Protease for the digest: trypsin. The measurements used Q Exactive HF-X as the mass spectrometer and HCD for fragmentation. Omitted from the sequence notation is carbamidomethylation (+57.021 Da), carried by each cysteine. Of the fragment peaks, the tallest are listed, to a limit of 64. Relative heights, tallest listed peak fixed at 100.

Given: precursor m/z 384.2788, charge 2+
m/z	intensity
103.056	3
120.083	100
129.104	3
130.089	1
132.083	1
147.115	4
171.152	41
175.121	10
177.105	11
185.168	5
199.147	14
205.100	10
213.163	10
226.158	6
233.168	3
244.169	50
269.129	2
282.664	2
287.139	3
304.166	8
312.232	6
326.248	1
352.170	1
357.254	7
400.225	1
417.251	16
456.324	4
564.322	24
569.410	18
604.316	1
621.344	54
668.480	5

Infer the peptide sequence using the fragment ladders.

The precursor m/z of 384.2788 at charge 2+ translates to a neutral mass of 766.543 Da.

From a start of water plus a proton (19.018), the y ions read from the C-terminal end:
y1 147.115: +128.097 = K
y2 244.169: +97.054 = P
y3 357.254: +113.085 = L/I
y4 456.324: +99.070 = V
y5 569.410: +113.086 = L/I
y6 668.480: +99.070 = V
Whole peptide (MH+) minus the last y ion: 99.07 = V

In the b series, reading runs from the N-terminus and begins at a proton (1.007):
b2 199.147: +198.140 = maybe V + V
b3 312.232: +113.085 = L/I

The match is VVLVIPK (calculated mass 766.532 Da). The ladders do not distinguish L from I.

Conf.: 0.99
Peak identities: 147.115: y1 | 244.169: y2 | 357.254: y3 | 456.324: y4 | 569.410: y5 | 668.480: y6 | 199.147: b2 | 312.232: b3 | 129.104: y1-H2O | 130.089: y1-NH3 | 226.158: y2-H2O | 171.152: a2 | 326.248: internal LVI